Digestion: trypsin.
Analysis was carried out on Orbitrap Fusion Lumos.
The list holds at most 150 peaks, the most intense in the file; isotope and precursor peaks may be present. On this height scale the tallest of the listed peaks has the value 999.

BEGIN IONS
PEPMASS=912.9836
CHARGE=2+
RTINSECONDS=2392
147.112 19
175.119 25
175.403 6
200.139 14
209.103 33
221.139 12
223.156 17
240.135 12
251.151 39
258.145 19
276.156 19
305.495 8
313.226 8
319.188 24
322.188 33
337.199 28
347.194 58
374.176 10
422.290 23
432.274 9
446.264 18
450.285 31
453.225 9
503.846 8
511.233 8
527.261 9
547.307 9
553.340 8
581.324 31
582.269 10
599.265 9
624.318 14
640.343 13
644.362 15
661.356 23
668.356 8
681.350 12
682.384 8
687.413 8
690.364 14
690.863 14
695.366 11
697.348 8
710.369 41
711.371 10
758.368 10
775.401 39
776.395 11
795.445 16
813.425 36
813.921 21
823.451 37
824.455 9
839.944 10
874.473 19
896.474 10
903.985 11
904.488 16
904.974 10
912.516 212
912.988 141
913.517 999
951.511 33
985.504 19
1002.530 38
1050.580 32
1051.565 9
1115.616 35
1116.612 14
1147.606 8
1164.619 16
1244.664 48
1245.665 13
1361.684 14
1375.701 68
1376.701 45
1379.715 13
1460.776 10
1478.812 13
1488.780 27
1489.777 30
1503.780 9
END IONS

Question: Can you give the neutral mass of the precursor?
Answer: Subtract 1.00728 from the m/z and multiply the result by 2: 1823.953 Da.

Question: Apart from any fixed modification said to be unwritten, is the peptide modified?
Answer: No modifications to list.

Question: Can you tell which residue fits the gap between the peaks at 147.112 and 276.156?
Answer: Here the gap is 129.044, a match for glutamate (E) with its residue mass of 129.043.

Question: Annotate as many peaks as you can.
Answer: 147.11 y1, 200.14 b2, 209.10 AH internal, 223.16 HL-CO internal, 251.15 HL internal, 258.15 y2-H2O, 276.16 y2, 319.19 b3-H2O, 322.19 AHL internal, 337.20 b3, 347.19 y3, 374.18 LME internal, 422.29 a4, 432.27 b4-H2O, 446.26 y4, 450.29 b4, 511.23 HLME internal, 547.31 y5, 581.32 b5, 661.36 y7, 681.35 b13-H2O^2+, 690.36 b13^2+, 690.86 b13^2+ M+1, 710.37 b6, 711.37 b6 M+1, 758.37 y8-NH3, 775.40 y8, 813.43 y15^2+, 813.92 y15^2+ M+1, 823.45 b7, 824.46 b7 M+1, 839.94 b16^2+, 874.47 y9, 903.99 precursor-H2O^2+, 904.49 precursor-NH3^2+, 912.99 precursor^2+, 951.51 b8, 985.50 y10-NH3, 1002.53 y10, 1050.58 b9, 1115.62 y11, 1116.61 y11 M+1, 1147.61 b10-NH3, 1164.62 b10, 1244.66 y12, 1245.67 y12 M+1, 1361.68 b13-H2O, 1375.70 y13, 1376.70 y13 M+1, 1379.72 b13, 1460.78 b14-H2O, 1478.81 b14, 1488.78 y14, 1489.78 y14 M+1

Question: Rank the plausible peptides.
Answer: KAHLMEIQVNGGTVAEK
Assignment confidence: confident, 99%
Next best: none found

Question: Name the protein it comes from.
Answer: Large ribosomal subunit protein uL3 (RPL3, P39023), residues 177 to 193.

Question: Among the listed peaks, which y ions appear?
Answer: y1, y2, y3, y4, y5, y7, y8, y9, y10, y11, y12, y13, y14 and y15.